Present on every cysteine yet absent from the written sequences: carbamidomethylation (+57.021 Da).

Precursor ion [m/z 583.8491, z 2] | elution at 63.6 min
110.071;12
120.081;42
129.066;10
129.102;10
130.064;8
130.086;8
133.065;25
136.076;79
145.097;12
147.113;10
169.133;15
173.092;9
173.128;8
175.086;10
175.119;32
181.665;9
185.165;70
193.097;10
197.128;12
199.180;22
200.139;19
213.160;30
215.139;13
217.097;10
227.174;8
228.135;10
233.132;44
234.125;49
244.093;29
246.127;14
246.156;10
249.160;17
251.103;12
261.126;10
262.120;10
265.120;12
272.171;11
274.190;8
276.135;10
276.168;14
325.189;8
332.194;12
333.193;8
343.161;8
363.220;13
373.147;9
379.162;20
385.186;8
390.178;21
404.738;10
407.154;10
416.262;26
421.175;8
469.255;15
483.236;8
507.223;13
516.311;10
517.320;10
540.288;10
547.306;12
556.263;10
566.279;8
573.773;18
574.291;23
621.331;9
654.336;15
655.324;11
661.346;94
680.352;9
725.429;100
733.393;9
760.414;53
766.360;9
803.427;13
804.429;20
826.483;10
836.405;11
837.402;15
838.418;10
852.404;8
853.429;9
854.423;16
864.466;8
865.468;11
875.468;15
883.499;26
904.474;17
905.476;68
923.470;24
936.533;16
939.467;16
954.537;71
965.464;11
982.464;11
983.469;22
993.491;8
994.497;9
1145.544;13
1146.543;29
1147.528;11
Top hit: VLAGTPAATLPR, high
Modified residues: none | Molecular formula: C52H91N15O15 | Precursor mass error: +1.5 ppm | Bond coverage: 6 of 11 | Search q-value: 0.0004 | Source protein: Glycerol-3-phosphate dehydrogenase 1 (glpD1, P9WN81) | Organism: Mycobacterium tuberculosis | Measured neutral mass: 1165.684 Da | Order taken from the database: V1-L2, P6-L10
Interpreted peaks:
* 175.119 = y1
* 272.171 = y2
* 725.429 = y7
* 363.220 = y7^2
* 826.483 = y8
* 883.499 = y9
* 954.537 = y10
* 213.160 = b2
* 404.738 = y8-H2O^2
* 936.533 = y10-H2O
* 469.255 = y10-NH3^2
* 185.165 = a2
Apparently also in the isolation window: NFQVIYEQANAHGQK (3+), giving y1 147.113, b2 262.120, y3 332.194, b3 390.178, y5 540.288, y6 654.336, y8 853.429, y9 982.464

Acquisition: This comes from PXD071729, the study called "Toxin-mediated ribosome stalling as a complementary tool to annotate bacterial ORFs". Organism(s): Mycobacterium tuberculosis H37Rv. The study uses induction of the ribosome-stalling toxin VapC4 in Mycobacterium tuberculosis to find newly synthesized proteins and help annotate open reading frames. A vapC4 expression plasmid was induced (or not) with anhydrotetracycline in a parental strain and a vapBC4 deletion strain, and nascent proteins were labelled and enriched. Cleaved with trypsin. For these measurements the instrument was Orbitrap Eclipse.